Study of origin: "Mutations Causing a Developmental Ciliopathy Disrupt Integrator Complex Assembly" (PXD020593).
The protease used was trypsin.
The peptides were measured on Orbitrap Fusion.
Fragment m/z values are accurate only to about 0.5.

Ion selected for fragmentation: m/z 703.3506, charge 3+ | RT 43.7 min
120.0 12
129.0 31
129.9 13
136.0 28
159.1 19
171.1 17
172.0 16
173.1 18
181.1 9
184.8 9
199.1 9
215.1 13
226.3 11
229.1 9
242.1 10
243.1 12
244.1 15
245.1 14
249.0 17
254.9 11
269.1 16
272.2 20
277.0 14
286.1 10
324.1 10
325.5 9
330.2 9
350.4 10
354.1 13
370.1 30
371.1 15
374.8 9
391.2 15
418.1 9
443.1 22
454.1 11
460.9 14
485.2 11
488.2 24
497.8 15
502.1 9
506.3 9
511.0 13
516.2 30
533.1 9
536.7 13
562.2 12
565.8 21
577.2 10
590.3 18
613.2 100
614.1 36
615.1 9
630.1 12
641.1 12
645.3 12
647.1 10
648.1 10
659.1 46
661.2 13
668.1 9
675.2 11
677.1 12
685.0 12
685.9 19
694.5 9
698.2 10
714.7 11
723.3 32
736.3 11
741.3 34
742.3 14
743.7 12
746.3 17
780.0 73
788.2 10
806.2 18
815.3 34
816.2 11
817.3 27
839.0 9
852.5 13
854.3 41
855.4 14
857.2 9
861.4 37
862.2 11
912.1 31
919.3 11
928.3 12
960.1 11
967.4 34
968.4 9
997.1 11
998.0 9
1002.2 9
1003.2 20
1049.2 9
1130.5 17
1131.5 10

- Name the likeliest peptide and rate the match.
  {"SPSELYELTC(+57.02)LIGELMPR": "very high"}

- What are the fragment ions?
  y4 at 516.2; y5 at 645.3; y7 at 815.3; y14++ at 854.3; b9++ at 511.0; b17++ at 967.4; b13-H2O++ at 723.3; a3 at 244.1; y2 or b3 at 272.2; Y immonium at 136.0; y7 isotope at 816.2

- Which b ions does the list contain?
  b9 and b17.

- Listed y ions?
  y4, y5, y7 and y14.

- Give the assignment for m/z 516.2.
  The identity of the m/z 516.2 peak is y4: the last 4 residues (LMPR), charge 1+.